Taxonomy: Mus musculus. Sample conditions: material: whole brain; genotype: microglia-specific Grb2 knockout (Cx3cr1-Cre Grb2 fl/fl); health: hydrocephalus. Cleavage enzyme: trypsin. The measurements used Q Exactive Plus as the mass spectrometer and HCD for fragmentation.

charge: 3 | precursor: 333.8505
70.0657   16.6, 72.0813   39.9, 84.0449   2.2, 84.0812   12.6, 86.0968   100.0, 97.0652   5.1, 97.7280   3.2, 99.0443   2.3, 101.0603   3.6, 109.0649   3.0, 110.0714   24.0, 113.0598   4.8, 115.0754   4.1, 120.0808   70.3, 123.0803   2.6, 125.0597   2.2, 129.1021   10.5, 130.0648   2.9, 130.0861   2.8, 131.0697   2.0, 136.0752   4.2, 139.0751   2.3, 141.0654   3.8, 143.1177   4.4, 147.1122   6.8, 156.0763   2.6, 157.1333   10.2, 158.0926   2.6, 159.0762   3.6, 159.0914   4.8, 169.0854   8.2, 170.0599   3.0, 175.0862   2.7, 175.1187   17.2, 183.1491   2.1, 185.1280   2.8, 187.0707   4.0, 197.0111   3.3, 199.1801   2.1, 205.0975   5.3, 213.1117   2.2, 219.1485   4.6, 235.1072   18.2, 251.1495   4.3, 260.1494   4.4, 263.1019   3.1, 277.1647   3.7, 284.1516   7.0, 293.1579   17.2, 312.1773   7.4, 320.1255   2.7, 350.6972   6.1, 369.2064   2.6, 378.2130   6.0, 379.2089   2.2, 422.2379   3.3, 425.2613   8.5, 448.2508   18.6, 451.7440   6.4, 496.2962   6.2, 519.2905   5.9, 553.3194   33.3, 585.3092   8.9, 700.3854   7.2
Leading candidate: LADFGALHR (0.99)
Chemical formula: C45H70N14O12 | Mass error: -0.1 ppm | Explained intensity: 57% | Bonds covered: 7 of 8 | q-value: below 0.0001 | Organism: Mus musculus | Measured neutral mass: 998.530 Da
Labelled peaks:
L/I immonium: 86.0968
H immonium: 110.0714
F immonium: 120.0808
a2: 157.1333
y1-NH3: 158.0926
AD-CO internal: 159.0762
y1: 175.1187
b2: 185.1280
AD internal: 187.0707
FG internal: 205.0975
DF-CO internal: 235.1072
LH internal: 251.1495
DF internal: 263.1019
y5 2+: 277.1647
y2: 312.1773
DFG internal: 320.1255
y6 2+: 350.6972
GALH internal: 379.2089
y3: 425.2613
y4: 496.2962
y5: 553.3194
y6: 700.3854